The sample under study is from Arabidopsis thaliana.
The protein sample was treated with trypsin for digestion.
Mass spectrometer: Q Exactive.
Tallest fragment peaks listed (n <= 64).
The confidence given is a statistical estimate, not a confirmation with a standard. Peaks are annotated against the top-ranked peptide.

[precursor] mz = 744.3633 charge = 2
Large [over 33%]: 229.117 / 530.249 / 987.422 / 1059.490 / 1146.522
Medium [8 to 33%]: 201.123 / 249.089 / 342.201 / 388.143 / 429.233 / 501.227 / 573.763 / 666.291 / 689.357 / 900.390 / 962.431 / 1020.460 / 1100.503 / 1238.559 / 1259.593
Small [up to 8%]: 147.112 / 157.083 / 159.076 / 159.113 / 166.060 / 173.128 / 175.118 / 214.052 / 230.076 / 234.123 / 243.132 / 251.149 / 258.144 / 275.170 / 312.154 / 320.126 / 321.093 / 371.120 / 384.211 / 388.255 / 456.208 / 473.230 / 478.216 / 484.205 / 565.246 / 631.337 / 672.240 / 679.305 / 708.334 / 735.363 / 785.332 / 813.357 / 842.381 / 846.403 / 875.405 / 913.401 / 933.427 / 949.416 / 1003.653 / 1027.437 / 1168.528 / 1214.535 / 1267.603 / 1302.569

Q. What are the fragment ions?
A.
147.11  y(1)
275.17  y(2)
388.26  y(3)
631.34  y(5)
875.41  y(7)
962.43  y(8)
1059.49  y(9)
530.25  y(9)++
1146.52  y(10)
573.76  y(10)++
1259.59  y(11)
229.12  b(2)
342.20  b(3)
429.23  b(4)
258.14  y(2)-NH3
565.25  y(10)-NH3++
201.12  a(2)
735.36  parent-H2O++
243.13  int(EL)
672.24  int(PSDENE)

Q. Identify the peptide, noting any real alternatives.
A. VELSPSDENEIQK (very strong)
Probably co-isolated: SADNISSFTSTDDK (2+), giving b(2) 159.08, b(4) 388.14, y(4) 478.22, b(5) 501.23, y(6) 666.29, y(7) 813.36, y(8) 900.39, y(9) 987.42, y(10) 1100.50